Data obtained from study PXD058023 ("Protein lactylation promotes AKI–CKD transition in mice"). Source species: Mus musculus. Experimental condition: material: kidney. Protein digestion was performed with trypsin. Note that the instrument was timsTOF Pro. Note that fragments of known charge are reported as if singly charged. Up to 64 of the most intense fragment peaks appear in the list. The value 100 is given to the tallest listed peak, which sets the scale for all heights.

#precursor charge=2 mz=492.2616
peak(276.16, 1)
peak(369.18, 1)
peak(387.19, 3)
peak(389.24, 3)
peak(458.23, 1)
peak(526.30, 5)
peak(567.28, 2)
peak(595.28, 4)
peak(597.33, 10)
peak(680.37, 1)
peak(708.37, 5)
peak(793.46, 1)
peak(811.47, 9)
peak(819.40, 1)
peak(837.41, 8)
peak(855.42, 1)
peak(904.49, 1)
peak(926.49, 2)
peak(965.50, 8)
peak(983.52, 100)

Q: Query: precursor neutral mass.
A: Neutral mass: 982.509 Da; formula: (m/z − 1.00728) × 2.

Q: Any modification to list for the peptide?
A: Yes, list hydroxyisobutyrylation on K3.

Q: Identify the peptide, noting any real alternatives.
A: GDK(+86.04)AHIEK
Probability: 0.90
Close rivals: none

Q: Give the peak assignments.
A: 276.16 is y(2) +EK; 389.24 is y(3) +I; 526.30 is y(4) +H; 597.33 is y(5) +A; 811.47 is y(6) +K(+86.04); 926.49 is y(7) +D; 387.19 is b(3) +GDK(+86.04); 458.23 is b(4) +A; 595.28 is b(5) +H; 708.37 is b(6) +I; 837.41 is b(7) +E; 793.46 is y(6)-H2O; 369.18 is b(3)-H2O; 819.40 is b(7)-H2O; 567.28 is a(5); 680.37 is a(6); 983.52 is precursor

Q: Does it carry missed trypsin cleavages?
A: Zero missed sites.

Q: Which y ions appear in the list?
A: y2, y3, y4, y5, y6 and y7.

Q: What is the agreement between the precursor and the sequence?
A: From the calculated m/z, 492.2615, an error of +0.3 ppm follows.